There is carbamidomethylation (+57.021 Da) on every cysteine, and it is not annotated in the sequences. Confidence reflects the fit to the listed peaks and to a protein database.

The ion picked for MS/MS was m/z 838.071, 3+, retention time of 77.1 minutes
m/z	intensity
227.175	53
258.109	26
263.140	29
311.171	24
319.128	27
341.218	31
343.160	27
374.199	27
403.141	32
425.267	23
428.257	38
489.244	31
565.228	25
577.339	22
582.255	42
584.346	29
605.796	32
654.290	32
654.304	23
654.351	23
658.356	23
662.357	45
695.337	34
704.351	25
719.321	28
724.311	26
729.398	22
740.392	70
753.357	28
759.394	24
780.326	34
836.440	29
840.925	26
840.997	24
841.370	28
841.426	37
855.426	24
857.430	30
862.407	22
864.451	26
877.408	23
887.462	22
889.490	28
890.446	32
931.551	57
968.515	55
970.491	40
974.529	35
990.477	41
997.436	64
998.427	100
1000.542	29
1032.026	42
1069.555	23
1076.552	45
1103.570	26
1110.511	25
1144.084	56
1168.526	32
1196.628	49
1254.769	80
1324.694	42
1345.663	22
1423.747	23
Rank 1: LLNIN(deam)GNFISEEGIDEVNDMFK
ID confidence: likely
Next best: LLNINGN(deam)FISEEGIDEVNDMFK (long shot)
Fragment annotation for the first candidate:
m/z 740.39: b7
m/z 997.44: y8
m/z 227.18: b2
m/z 654.29: y5
m/z 341.22: b3
m/z 1000.54: b9
m/z 753.36: y6
m/z 1110.51: y9
m/z 1069.56: b10-H2O
m/z 1345.66: b12
m/z 887.46: b8

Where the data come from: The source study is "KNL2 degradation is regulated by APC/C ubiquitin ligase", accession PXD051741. Sample species: Arabidopsis thaliana. Sample conditions: extract: IgG bead affinity purification, in-gel tryptic digest. Protease for the digest: trypsin. The mass spectrometer was maXis.